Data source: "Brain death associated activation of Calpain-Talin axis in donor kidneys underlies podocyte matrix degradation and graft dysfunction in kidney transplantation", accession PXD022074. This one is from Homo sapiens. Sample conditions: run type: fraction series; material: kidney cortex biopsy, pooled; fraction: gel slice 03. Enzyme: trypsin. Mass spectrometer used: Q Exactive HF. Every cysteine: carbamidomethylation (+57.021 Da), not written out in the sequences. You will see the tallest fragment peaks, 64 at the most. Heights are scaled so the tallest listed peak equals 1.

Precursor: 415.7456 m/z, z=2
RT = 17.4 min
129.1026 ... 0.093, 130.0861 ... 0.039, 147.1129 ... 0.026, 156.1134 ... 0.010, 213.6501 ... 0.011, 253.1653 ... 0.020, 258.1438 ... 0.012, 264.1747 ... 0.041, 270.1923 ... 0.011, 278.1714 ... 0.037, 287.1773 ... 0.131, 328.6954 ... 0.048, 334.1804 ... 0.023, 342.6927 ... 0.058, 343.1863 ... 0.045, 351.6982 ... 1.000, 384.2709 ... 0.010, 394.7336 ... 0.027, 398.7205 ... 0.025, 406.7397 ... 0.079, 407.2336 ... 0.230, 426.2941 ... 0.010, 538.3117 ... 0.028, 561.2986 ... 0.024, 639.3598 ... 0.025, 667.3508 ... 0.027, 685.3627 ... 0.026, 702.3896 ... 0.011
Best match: KRGNVEK, probability 0.75
Precursor neutral mass: 829.477 Da
Annotated peaks: 147.1129 = y1, 702.3896 = y6, 351.6982 = y6++, 278.1714 = b5++, 342.6927 = b6++, 129.1026 = y1-H2O, 130.0861 = y1-NH3, 258.1438 = y2-H2O, 685.3627 = y6-NH3, 343.1863 = y6-NH3++, 538.3117 = b5-NH3, 667.3508 = b6-NH3, 334.1804 = b6-NH3++, 406.7397 = prec-H2O++, 407.2336 = prec-NH3++